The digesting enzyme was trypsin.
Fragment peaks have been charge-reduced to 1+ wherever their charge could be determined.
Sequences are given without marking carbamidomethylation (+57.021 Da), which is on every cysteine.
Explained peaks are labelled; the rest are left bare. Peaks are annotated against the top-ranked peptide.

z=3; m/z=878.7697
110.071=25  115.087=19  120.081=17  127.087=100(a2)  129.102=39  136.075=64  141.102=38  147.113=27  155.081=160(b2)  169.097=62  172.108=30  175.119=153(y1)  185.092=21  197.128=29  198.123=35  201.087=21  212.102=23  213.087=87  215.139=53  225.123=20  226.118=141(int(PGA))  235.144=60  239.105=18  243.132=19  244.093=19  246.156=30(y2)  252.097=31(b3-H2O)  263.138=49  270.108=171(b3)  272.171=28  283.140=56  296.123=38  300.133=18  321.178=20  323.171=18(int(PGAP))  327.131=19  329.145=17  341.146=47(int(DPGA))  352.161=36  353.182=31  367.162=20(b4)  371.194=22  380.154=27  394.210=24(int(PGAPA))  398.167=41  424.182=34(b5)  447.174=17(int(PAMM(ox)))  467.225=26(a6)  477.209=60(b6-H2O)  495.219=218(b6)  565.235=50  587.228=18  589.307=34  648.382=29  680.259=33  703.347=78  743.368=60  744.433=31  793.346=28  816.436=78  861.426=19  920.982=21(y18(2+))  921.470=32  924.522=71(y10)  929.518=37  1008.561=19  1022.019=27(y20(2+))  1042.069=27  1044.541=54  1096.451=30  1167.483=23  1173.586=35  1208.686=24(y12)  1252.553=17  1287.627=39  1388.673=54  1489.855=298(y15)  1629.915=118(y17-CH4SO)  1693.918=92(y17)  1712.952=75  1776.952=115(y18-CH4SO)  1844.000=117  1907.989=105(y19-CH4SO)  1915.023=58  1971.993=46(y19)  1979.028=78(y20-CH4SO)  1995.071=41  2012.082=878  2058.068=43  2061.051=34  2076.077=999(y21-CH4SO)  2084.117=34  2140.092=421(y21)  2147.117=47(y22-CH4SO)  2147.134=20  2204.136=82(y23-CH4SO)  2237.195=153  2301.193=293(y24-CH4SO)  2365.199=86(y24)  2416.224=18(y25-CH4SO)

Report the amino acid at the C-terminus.
R, that is, arginine.

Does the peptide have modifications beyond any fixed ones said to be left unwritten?
Yep: oxidation on M10 and oxidation on M12.

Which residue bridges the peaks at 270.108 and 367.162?
Gap of 97.054 observed, consistent with residue mass 97.053 for proline (P).

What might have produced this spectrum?
GPDPGAPAMM(ox)GM(ox)PAIQRPGLAPATAAR
Estimated confidence: 90%
Alternatives: GPDPGAPAM(ox)MGM(ox)PAIQRPGLAPATAAR (confidence 5%)

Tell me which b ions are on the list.
b2, b3, b4, b5 and b6.

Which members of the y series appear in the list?
y1, y2, y10, y12, y15, y17, y18, y19, y20, y21 and y24.